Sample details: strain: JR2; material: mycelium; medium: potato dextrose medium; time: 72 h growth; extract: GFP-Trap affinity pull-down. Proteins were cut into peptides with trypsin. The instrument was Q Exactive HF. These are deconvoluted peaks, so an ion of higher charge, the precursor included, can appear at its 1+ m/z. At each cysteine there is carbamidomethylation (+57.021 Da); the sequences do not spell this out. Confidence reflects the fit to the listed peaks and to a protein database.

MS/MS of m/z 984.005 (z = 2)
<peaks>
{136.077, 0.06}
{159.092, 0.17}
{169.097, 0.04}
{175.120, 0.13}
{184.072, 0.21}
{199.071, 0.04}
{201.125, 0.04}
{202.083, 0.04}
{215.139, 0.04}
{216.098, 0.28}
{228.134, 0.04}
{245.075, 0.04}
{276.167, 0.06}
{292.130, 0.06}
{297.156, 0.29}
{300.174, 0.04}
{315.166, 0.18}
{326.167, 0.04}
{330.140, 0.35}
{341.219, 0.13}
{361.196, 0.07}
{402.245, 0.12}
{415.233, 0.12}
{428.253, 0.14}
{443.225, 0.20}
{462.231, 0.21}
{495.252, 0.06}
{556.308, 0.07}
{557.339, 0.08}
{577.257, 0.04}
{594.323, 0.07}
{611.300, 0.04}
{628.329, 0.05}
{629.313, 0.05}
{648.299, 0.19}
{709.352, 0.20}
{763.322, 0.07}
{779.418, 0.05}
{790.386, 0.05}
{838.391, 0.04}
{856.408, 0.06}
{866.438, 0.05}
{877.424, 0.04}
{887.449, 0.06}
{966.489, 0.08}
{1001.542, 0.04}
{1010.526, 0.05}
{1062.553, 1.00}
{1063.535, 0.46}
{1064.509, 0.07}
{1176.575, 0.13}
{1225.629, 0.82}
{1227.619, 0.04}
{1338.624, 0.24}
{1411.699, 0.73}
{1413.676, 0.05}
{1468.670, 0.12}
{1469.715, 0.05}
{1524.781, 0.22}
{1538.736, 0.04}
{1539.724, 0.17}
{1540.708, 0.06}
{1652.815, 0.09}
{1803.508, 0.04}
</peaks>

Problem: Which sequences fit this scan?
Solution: {"SQNLLWYPVSVYDNIR": "high, 99%"}

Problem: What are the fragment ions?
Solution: y1 175.12, y3 402.25, y7 866.44, y9 1062.55, y10 1225.63, y11 1411.70, y12 1524.78, b2 216.10, b3 330.14, b4 443.23, b5 556.31, b2-NH3 199.07, b7-H2O 887.45, a4 415.23, int NL 228.13, int NLL 341.22, imm(Y) 136.08, imm(W) 159.09

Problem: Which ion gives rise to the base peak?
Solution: mz=1062.553; ion=y9; description=the last 9 residues (PVSVYDNIR), charge 1+